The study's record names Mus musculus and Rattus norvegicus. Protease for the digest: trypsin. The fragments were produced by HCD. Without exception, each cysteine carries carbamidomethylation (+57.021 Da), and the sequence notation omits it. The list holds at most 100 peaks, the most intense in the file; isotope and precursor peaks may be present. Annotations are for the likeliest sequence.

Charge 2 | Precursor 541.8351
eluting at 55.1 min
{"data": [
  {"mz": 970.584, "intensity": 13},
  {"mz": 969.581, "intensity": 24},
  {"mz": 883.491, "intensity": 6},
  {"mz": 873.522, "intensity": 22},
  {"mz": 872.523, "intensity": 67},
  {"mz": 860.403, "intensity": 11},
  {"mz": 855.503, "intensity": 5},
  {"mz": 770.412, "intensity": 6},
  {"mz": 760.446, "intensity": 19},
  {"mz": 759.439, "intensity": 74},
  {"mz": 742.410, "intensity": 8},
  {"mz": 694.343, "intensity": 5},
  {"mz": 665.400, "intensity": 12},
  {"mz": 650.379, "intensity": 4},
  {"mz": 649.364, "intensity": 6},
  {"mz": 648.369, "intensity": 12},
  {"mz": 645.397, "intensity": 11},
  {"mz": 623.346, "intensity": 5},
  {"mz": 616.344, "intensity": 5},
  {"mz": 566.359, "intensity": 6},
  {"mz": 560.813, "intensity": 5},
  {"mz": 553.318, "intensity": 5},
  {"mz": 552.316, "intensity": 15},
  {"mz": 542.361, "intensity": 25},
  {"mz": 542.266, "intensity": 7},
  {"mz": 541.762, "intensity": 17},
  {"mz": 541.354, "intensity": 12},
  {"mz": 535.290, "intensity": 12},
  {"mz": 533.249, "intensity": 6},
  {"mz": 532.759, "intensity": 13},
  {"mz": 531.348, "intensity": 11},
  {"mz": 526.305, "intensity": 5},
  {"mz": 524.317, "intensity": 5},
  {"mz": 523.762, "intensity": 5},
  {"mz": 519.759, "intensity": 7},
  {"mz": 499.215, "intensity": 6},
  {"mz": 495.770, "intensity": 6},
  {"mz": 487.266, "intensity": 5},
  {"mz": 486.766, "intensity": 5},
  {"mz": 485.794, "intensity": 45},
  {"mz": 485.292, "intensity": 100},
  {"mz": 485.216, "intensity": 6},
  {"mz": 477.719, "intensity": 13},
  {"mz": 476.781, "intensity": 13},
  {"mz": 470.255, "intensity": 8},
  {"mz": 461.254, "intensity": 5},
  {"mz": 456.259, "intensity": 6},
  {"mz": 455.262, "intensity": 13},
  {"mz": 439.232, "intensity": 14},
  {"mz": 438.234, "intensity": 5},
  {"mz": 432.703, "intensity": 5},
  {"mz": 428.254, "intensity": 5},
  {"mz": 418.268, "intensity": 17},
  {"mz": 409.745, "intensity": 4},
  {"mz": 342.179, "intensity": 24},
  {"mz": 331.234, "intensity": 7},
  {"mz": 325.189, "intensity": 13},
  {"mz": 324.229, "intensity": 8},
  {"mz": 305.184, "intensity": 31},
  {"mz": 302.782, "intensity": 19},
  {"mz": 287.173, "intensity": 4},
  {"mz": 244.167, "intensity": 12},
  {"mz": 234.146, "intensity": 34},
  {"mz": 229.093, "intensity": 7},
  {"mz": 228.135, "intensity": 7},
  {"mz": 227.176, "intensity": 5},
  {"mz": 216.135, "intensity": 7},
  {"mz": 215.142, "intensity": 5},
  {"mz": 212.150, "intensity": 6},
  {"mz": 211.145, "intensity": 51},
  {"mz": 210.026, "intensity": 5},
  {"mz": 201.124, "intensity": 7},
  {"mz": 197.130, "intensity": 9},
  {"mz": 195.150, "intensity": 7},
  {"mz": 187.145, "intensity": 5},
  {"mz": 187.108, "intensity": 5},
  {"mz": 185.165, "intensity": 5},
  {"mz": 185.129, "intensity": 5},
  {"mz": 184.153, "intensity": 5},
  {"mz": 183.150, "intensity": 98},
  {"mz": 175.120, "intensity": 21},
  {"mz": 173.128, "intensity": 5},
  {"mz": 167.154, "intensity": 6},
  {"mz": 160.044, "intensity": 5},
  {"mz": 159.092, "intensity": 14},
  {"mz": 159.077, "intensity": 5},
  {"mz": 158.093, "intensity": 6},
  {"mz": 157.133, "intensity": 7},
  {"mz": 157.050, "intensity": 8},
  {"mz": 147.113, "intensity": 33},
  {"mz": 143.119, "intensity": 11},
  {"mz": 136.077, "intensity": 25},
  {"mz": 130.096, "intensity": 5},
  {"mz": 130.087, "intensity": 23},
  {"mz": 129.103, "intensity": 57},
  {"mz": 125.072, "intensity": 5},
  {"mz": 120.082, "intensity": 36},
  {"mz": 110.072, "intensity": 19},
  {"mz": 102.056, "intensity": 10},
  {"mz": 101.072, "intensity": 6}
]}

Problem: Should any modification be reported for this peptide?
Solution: Modifications to report: none.

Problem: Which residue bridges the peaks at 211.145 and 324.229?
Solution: Taking the difference yields 113.084, in agreement with leucine or isoleucine (L/I), residue mass 113.084.

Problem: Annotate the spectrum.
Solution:
- y1, 147.113
- y2, 234.146
- y3, 305.184
- y4, 418.268
- y5, 531.348
- y6, 645.397
- y7, 759.439
- y8, 872.523
- y9, 969.581
- y9++, 485.292
- b2, 211.145
- b3, 324.229
- b5, 552.316
- b6, 665.400
- y1-H2O, 129.103
- y1-NH3, 130.087
- y2-H2O, 216.135
- y3-H2O, 287.173
- y7-NH3, 742.410
- y8-NH3, 855.503
- y8-NH3++, 428.254
- y9-NH3++, 476.781
- b5-NH3, 535.290
- b6-NH3, 648.369
- a2, 183.150
- internal LA-CO, 157.133
- internal AS, 159.077
- internal LA, 185.129
- internal LL, 227.176
- internal LN, 228.135
- internal NN, 229.093
- internal PLN, 325.189
- internal LNN, 342.179
- internal PLNN, 439.232
- internal LNNL, 455.262
- a2 13C, 184.153
- b2 13C, 212.150
- y9++ 13C, 485.794
- b5 13C, 553.318
- y7 13C, 760.446
- y8 13C, 873.522
- y9 13C, 970.584

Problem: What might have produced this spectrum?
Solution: LPLNNLLASK
ID confidence: 0.99
Alternatives: none in contention

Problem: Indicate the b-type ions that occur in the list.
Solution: b2, b3, b5 and b6.

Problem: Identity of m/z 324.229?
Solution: m/z 324.229 is labelled b3, which refers to the first 3 residues (LPL), charge 1+.

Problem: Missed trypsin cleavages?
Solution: Zero.

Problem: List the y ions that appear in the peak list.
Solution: y1, y2, y3, y4, y5, y6, y7, y8 and y9.